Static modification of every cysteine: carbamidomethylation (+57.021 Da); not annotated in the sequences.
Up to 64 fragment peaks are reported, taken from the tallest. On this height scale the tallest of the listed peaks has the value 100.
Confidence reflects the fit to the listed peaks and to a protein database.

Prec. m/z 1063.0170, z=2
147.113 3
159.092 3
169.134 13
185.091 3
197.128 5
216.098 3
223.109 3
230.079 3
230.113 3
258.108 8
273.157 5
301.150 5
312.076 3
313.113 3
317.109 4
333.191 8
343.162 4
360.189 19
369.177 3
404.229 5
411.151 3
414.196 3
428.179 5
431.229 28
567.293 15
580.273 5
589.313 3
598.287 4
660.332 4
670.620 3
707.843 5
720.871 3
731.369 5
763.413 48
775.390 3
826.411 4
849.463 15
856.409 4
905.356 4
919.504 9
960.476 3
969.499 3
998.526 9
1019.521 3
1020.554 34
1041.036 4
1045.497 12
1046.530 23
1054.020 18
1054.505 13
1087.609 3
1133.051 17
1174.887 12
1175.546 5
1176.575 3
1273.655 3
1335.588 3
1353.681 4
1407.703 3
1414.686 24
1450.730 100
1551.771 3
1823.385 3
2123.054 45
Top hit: QESTQTPPTWIAFTTSSSR [90%]
Modifications: none; Molecular formula: C92H141N25O33; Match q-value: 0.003; Protein: MACPF domain-containing protein (NEMVEDRAFT_v1g204809, A7S0A0); Position in protein: 583-601; Protein's organism: Nematostella vectensis; Observed mass: 2124.019 Da
Fragment annotation: 159.092 is imm(W) | 230.113 is a2 | 258.108 is b2 | 428.179 is b4-H2O | 856.409 is y8 | 969.499 is y9 | 1054.020 is precursor-H2O++ | 1054.505 is precursor-NH3++ | 1353.681 is y12 | 1450.730 is y13 | 1551.771 is y14

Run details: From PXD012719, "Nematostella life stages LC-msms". organism=Nematostella vectensis. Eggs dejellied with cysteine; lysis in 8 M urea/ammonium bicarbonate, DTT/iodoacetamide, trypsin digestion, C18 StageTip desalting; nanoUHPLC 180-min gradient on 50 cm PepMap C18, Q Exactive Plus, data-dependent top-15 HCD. enzyme=trypsin. Multiply charged fragments may be listed at their singly charged m/z, since the data were charge-deconvoluted.